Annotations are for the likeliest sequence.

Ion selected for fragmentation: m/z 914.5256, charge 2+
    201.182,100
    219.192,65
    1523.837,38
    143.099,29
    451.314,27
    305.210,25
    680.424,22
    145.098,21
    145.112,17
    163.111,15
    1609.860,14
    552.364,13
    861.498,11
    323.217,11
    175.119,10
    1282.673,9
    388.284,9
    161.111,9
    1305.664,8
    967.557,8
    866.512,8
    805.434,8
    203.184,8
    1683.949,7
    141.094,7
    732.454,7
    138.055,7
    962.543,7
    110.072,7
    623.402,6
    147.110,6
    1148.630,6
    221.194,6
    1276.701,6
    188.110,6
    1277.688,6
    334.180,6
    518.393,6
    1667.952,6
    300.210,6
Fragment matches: 305.210 (intact tag), 451.314 (y_1), 518.393 (a_2), 552.364 (y_2), 623.402 (y_3), 680.424 (y_4), 732.454 (b_4), 861.498 (b_5), 866.512 (y_5), 962.543 (b_6), 967.557 (y_6), 1148.630 (b_7), 1276.701 (b_9), 1282.673 (y_9)
Interpretation: K(itraq8)IGEETWGATK(itraq8)
Match confidence: tentative, 50%
Alternatives: (itraq8)-KIGEETWGATK(itraq8) - tentative, 50%
Same sequence; the site is what is uncertain.
Observed mass: 1827.037 Da

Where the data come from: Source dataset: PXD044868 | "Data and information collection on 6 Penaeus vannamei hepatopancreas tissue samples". The sample material stems from Penaeus vannamei. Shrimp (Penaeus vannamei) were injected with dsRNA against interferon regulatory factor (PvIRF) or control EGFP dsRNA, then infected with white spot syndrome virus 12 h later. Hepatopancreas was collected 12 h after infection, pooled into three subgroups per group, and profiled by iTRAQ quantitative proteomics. Enzyme: trypsin. Instrument of acquisition: Q Exactive HF.